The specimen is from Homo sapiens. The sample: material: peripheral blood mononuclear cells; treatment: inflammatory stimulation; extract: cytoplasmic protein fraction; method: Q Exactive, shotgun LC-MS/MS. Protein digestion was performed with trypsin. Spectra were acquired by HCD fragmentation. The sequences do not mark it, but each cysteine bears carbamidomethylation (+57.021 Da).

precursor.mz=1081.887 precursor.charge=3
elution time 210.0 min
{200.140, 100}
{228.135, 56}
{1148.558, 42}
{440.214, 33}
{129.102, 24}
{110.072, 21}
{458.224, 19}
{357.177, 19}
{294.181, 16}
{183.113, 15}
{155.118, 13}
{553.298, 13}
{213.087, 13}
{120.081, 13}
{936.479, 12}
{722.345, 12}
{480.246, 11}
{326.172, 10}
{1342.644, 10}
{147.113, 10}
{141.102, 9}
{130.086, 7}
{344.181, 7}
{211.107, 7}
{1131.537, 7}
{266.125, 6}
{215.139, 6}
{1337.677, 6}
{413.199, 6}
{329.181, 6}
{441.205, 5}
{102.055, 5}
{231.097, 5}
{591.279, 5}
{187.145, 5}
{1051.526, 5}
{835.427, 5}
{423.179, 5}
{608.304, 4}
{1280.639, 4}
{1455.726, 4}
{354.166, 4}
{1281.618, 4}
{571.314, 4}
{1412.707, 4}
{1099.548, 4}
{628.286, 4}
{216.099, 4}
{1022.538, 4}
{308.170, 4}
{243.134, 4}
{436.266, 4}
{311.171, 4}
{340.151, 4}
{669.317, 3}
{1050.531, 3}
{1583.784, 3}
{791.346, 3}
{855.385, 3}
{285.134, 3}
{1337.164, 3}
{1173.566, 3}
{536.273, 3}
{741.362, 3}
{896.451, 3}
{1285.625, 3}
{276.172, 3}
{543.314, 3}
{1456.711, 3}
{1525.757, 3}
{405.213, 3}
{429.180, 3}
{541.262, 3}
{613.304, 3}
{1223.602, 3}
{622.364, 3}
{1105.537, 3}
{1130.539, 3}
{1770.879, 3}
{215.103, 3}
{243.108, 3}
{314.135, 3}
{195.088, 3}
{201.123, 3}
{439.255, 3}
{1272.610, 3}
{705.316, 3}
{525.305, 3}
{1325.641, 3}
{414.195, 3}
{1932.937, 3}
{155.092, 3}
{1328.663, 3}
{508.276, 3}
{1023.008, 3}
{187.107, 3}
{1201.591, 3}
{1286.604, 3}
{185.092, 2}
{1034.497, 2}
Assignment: NIETIINTFHQYSVKLGHPDTLNQGEFK - 99%
Modifications: none | Monoisotopic mass: 3242.6360 Da | Matched intensity: 78% | Backbone bonds with an ion: 18 of 27 | Taxon: Homo sapiens | Precursor neutral mass: 3242.639 Da | Order not fixed by the main ion series: N1-I2, T8-F9, H10-K15, P19-D20, G25-E26
What each peak is: 102.055 imm. E; 110.072 imm. H; 120.081 imm. F; 129.102 y1-18; 130.086 y1-17; 147.113 y1; 185.092 int PD-28; 187.107 int SV; 187.145 int TI-28; 195.088 int GH; 200.140 a2; 211.107 b2-17; 213.087 int PD; 215.139 int TI; 216.099 int NT; 228.135 b2; 231.097 int ET; 243.108 int NQ; 243.134 int IE; 266.125 int HQ; 276.172 y2-18; 285.134 int FH; 294.181 y2; 308.170 int LGH; 314.135 int PDT; 326.172 int IET-18; 329.181 a3; 340.151 b3-17; 344.181 int IET; 357.177 b3; 405.213 y3-18; 436.266 int KLGH; 440.214 b4-18; 458.224 b4; 480.246 y4; 541.262 int PDTLN; 543.314 a5; 553.298 b5-18; 571.314 b5; 591.279 y5-17; 608.304 y5; 669.317 int PDTLNQ; 705.316 y6-17; 722.345 y6; 835.427 y7; 936.479 y8; 1099.548 y19^2; 1130.539 y10-18; 1131.537 y10-17; 1148.558 y10; 1223.602 y21^2; 1280.639 y22^2; 1285.625 y11; 1328.663 y23-17^2; 1337.164 y23^2; 1342.644 y12; 1455.726 y13; 1456.711 b12-18